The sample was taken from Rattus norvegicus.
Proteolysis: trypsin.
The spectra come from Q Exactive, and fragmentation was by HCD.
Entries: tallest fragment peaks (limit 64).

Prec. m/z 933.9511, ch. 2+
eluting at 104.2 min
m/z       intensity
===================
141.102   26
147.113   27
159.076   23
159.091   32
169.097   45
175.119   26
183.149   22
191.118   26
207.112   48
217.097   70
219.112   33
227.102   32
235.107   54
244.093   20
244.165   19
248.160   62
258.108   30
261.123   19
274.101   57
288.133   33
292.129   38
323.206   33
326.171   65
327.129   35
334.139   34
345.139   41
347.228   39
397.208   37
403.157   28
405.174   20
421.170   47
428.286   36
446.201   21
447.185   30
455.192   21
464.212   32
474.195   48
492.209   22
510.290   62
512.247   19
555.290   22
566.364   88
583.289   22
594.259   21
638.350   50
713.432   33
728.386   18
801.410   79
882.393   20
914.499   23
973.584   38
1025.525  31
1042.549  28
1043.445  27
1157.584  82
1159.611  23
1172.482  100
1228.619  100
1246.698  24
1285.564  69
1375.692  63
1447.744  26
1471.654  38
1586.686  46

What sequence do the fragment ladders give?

The uncharged mass of the precursor at m/z 933.9511 (2+) is 1865.888 Da.

y ions in order from the C-terminus, measured from water plus a proton (19.018):
y1 147.113: +128.095 = K
y2 248.160: +101.047 = T
y3 347.228: +99.068 = V
y4 510.290: +163.062 = Y
y5 638.350: +128.060 = Q
y6 801.410: +163.060 = Y
y7 914.499: +113.089 = L/I
y8 1042.549: +128.050 = Q
y9 1157.584: +115.035 = D
y10 1228.619: +71.035 = A
y11 1375.692: +147.073 = F
Remainder from the last y ion to MH+: 491.20 = residues not identified by this step

b series from the N-terminal end, starting value H+ (1.007):
b2 235.107: +234.100 = a gap, perhaps A + Y, or F + S, or H + P
b? 421.170: +186.063 = a gap, perhaps W, or A + D, or E + G
b? 492.209: +71.039 = A

These steps get as far as [234.100 Da][186.063 Da]AFADQLYQYVTK, leaving the gaps open. Read L as L or I.

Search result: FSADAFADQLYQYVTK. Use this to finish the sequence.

Gap 234.100 -> FS (234.100)
Gap 186.063 -> AD (186.064)
Its calculated mass is 1865.884 Da, and the precursor gives 1865.888.

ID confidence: 0.99
Assignments: 147.11 is y1; 159.08 is int SA; 191.12 is int AF-CO; 207.11 is a2; 217.10 is b2-H2O; 219.11 is int AF; 235.11 is b2; 244.09 is int DQ; 248.16 is y2; 258.11 is int ADA; 274.10 is int SAD; 288.13 is b3-H2O; 292.13 is int YQ; 334.14 is int DAF; 345.14 is int SADA; 347.23 is y3; 403.16 is b4-H2O; 405.17 is int ADAF; 421.17 is b4; 455.19 is int YQY; 464.21 is a5; 474.20 is b5-H2O; 492.21 is b5; 510.29 is y4; 638.35 is y5; 801.41 is y6; 914.50 is y7; 1025.53 is y8-NH3; 1042.55 is y8; 1157.58 is y9; 1228.62 is y10; 1375.69 is y11